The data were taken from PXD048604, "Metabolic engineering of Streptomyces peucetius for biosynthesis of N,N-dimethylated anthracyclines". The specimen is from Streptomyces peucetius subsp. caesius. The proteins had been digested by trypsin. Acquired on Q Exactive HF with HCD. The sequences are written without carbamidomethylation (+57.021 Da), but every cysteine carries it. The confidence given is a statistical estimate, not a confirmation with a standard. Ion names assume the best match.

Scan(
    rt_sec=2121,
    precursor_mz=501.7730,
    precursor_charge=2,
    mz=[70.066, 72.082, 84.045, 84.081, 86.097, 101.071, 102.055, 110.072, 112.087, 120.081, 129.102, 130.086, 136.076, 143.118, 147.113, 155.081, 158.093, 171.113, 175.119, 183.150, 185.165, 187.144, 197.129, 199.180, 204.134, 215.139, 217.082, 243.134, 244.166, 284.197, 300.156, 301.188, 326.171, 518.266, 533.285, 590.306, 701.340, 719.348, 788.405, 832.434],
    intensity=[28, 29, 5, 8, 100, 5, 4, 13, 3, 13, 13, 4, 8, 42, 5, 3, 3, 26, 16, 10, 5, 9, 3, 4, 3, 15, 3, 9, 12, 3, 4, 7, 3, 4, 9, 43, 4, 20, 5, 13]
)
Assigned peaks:
| m/z | ion |
|---|---|
| 175.119 | y(1) +R |
| 533.285 | y(4) +PNF |
| 590.306 | y(5) +G |
| 719.348 | y(6) +E |
| 832.434 | y(7) +I |
| 171.113 | b(2) +AV |
| 284.197 | b(3) +I |
| 158.093 | y(1)-NH3 |
| 701.340 | y(6)-H2O |
| 143.118 | a(2) |
| 155.081 | int(GP) |
| 215.139 | int(IE-CO) |
| 243.134 | int(IE) |
| 300.156 | int(IEG) |
| 70.066 | immonium P |
| 72.082 | immonium V |
| 84.045 | immonium E-H2O |
| 86.097 | immonium L/I |
| 102.055 | immonium E |
| 112.087 | immonium R-NH3 |
| 120.081 | immonium F |
Peptide call: AVIEGPNFR, probability 0.99
Intensity explained: 76%; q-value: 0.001; From protein: Riboflavin biosynthesis protein (OGH68_26995, A0ABY6ICL0); Protein positions: 119-127; Species: Streptomyces peucetius